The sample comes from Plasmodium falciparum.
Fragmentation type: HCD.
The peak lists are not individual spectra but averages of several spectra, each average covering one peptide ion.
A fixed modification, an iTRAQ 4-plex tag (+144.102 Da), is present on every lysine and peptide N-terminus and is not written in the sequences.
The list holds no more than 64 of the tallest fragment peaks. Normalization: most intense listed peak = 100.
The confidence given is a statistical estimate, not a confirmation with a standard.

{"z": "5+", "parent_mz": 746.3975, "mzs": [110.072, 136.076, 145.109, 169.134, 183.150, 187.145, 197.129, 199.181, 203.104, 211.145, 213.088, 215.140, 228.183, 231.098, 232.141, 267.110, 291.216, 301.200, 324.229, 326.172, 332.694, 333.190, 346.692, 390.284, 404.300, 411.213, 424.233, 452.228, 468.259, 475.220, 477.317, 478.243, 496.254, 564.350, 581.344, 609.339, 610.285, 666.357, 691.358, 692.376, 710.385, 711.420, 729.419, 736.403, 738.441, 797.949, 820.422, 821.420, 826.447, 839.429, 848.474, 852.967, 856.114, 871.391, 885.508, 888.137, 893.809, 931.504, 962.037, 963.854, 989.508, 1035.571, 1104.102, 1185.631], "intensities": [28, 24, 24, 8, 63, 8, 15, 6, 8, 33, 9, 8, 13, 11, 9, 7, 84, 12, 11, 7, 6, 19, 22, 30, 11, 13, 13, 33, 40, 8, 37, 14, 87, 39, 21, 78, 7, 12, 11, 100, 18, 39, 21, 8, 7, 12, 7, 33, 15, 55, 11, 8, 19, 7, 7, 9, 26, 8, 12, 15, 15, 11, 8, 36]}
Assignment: STYLTEPILTEEHFNLTHKPVYDFSSVK, almost certain
Calculated monoisotopic mass: 3726.9510 Da; Intensity explained: 85%; Bonds covered: 23 of 27; Source protein: High molecular weight rhoptry protein 2 (RhopH2, C0H571); Protein positions: 1295-1322; Species: Plasmodium falciparum; Residues the ladder does not order: T10-E12, N15-L16, P20-V21
Peak labels: y1 291.216, y2 390.284, y3 477.317, y4 564.350, y5 711.420, y6 826.447, y7 989.508, y9 1185.631, y10(2+) 729.419, y11(2+) 797.949, y12(2+) 848.474, y14(2+) 962.037, y15(2+) 1035.571, y16(2+) 1104.102, y16(3+) 736.403, y19(3+) 856.114, y20(3+) 893.809, y21(3+) 931.504, y22(3+) 963.854, b1 232.141, b2 333.190, b3 496.254, b4 609.339, b5 710.385, b6 839.429, b3-18 478.243, b5-18 692.376, b6-18 821.420, a3 468.259, a4 581.344, int. PV-28 169.134, int. PI-28 183.150, int. LT-28 187.145, int. PV 197.129, int. TE-28 203.104, int. PI 211.145, int. TE-18 213.088, int. LT 215.140, int. TE 231.098, int. EH 267.110, int. PIL 324.229, int. PVYD 475.220, H immonium 110.072, Y immonium 136.076, cleaved tag 145.109